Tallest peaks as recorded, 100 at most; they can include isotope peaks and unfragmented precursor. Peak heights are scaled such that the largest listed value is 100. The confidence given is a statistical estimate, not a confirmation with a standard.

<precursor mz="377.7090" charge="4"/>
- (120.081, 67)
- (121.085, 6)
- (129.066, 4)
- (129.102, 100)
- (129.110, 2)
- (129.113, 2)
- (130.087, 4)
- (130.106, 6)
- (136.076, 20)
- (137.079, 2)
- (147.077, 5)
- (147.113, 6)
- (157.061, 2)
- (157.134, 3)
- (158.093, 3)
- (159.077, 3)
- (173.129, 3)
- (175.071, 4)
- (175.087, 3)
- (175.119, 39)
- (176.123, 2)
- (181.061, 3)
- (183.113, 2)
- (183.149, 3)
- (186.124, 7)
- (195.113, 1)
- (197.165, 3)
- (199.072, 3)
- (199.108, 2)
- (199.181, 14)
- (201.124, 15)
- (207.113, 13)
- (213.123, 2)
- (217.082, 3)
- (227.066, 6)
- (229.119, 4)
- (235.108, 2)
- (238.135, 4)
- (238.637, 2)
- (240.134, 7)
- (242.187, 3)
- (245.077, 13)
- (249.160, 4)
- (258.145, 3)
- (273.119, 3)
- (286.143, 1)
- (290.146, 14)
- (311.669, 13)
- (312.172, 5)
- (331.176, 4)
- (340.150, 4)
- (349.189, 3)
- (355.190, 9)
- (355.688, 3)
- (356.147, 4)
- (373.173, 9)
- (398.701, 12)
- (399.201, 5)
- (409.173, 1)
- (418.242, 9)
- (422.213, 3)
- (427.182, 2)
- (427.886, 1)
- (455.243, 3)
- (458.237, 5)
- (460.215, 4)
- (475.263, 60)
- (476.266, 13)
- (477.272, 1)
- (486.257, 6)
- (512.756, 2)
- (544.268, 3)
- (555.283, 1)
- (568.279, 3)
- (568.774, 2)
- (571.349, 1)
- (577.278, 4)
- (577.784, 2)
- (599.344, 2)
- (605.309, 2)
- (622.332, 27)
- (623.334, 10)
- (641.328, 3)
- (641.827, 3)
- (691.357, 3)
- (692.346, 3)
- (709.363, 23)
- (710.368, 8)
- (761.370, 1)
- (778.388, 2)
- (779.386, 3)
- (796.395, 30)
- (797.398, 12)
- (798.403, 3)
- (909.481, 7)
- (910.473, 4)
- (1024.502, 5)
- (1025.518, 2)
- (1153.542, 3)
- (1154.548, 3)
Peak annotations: 175.119 = y1, 290.146 = y2, 418.242 = y3, 475.263 = y4, 238.135 = y4++, 622.332 = y5, 311.669 = y5++, 709.363 = y6, 796.395 = y7, 398.701 = y7++, 909.481 = y8, 455.243 = y8++, 1024.502 = y9, 512.756 = y9++, 1153.542 = y10, 577.278 = y10++, 641.328 = y11++, 427.886 = y11+++, 599.344 = b5, 158.093 = y1-NH3, 273.119 = y2-NH3, 458.237 = y4-NH3, 605.309 = y5-NH3, 691.357 = y6-H2O, 778.388 = y7-H2O, 568.279 = y10-H2O++, 199.181 = a2, 571.349 = a5, 147.077 = internal SS-CO, 157.061 = internal SS-H2O, 173.129 = internal LS-CO, 175.071 = internal SS, 183.113 = internal LS-H2O, 186.124 = internal GK, 201.124 = internal LS, 207.113 = internal SF-CO, 217.082 = internal ED-CO, 227.066 = internal ED-H2O, 229.119 = internal DL, 235.108 = internal SF, 240.134 = internal KE-H2O, 242.187 = internal IK, 245.077 = internal ED, 258.145 = internal KE, 373.173 = internal KED, 486.257 = internal IKED, 120.081 = imm F, 129.113 = imm R, 121.085 = imm F iso1, 176.123 = y1 iso1, 238.637 = y4++ iso1, 312.172 = y5++ iso1, 399.201 = y7++ iso1, 476.266 = y4 iso1, 477.272 = y4 iso2, 577.784 = y10++ iso1, 623.334 = y5 iso1, 641.827 = y11++ iso1, 710.368 = y6 iso1, 797.398 = y7 iso1, 798.403 = y7 iso2, 1154.548 = y10 iso1
Assignment: LIKEDLSSFGKDR (firm, 99%)
Molecular formula: C66H110N18O22
Share of listed intensity explained: 70%
Backbone bonds with an ion: 11 of 12
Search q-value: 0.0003
Organism: Treponema denticola
Observed mass: 1506.807 Da
Order taken from the database: none

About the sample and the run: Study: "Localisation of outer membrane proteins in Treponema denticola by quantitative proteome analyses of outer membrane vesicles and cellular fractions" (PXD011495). Source organism: Treponema denticola ATCC 35405. Sample conditions: strain: ATCC 35405. Protease for the digest: trypsin. Fragment spectra were generated by HCD and measured on Q Exactive.